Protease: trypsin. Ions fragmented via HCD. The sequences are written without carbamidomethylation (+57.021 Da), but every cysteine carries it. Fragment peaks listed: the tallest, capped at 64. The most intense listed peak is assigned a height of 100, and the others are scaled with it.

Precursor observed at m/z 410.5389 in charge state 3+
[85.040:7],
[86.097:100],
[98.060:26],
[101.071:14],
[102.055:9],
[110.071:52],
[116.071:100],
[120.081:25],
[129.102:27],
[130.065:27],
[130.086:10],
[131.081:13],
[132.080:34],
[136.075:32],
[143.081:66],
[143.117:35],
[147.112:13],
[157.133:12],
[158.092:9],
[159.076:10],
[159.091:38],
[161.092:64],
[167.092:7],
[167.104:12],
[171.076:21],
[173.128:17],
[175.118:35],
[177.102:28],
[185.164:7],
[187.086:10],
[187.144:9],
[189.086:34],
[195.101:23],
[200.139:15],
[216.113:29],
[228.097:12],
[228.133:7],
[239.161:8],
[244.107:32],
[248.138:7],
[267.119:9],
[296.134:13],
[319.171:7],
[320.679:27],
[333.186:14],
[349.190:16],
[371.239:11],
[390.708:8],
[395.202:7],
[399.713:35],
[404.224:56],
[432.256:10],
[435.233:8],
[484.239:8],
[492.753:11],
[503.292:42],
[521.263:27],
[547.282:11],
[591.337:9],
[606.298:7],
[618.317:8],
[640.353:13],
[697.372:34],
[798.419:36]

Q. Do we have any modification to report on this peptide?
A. No modifications to list.

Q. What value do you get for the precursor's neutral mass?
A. By the relation M = (m/z − 1.00728) × 3, M is 1228.595 Da.

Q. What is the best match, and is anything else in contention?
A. STGWTGHVAGTR
Match probability: 99%

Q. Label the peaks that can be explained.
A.
110.071 → immonium H
131.081 → internal-TG-CO
158.092 → y1-NH3
159.076 → internal-TG
159.091 → immonium W
161.092 → a2
171.076 → b2-H2O
175.118 → y1
189.086 → b2
216.113 → internal-GW-CO
228.097 → b3-H2O
228.133 → internal-VAG
244.107 → internal-GW
296.134 → internal-TGH
320.679 → y6 2+
333.186 → y3
349.190 → y7 2+
390.708 → y8-H2O 2+
395.202 → internal-TGHV
399.713 → y8 2+
404.224 → y4
484.239 → y9-NH3 2+
492.753 → y9 2+
503.292 → y5
521.263 → y10 2+
640.353 → y6
697.372 → y7
798.419 → y8